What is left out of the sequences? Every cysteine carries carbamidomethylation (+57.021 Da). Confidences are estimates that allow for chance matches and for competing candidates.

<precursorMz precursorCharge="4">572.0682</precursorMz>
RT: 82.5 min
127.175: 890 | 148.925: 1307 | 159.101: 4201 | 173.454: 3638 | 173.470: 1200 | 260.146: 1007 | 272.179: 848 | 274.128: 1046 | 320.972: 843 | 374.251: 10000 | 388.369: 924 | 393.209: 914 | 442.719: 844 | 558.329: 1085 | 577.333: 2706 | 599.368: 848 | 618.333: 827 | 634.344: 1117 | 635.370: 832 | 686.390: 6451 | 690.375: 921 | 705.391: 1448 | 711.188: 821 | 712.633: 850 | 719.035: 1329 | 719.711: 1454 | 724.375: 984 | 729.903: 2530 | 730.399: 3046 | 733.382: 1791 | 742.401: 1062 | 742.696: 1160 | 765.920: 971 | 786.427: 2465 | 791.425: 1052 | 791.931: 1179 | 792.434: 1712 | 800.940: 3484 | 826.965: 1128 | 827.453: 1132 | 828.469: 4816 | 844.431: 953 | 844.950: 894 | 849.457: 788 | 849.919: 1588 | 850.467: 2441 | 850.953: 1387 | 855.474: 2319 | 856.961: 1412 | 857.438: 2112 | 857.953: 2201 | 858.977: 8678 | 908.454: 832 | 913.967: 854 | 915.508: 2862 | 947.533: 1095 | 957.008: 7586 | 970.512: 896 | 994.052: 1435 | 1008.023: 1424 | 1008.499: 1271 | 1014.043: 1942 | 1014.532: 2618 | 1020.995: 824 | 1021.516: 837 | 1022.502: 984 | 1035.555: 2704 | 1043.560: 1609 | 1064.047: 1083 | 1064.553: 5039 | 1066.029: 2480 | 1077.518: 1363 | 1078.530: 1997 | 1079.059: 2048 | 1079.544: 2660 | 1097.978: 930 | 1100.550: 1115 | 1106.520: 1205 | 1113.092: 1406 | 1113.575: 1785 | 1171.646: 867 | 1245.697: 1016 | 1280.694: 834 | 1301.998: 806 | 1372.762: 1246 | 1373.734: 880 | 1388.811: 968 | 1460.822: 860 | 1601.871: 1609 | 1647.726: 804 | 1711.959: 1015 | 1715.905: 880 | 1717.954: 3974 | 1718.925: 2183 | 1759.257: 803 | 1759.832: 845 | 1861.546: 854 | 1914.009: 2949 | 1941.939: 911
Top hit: LSRQPSAASQQSLLPAGLAHPR
Confidence: 99%
Chemical formula: C98H165N33O30
Calculated mass: 2284.2400 Da
Matched intensity: 39%
Bonds covered: 13 of 21
From protein: Sodium/hydrogen exchanger (Slc9a3, A0A286YD40)
Residues: 758-779
Taxon: Mus musculus
Precursor neutral mass: 2284.244 Da
Peak identities: 159.10 [z1] | 374.25 [c3] | 393.21 [z3] | 558.33 [z11^2+] | 577.33 [z5] | 599.37 [c5] | 634.34 [z6] | 686.39 [c6] | 690.38 [z20^3+] | 705.39 [z7] | 729.90 [z14^2+] | 730.40 [z14^2+ M+1] | 791.43 [c15^2+] | 791.93 [c15^2+ M+1] | 792.43 [c15^2+ M+2] | 800.94 [z16^2+] | 826.97 [c16^2+] | 828.47 [c8] | 855.47 [c17^2+] | 915.51 [c9] | 947.53 [c19^2+] | 957.01 [z19^2+] | 1043.56 [c10] | 1372.76 [z13+H] | 1601.87 [z16+H] | 1914.01 [z19+H]

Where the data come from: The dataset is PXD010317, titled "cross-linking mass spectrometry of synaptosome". The origin of the sample is Mus musculus. The protease used was trypsin. Fragmentation by ETD; spectra measured on LTQ Orbitrap Elite.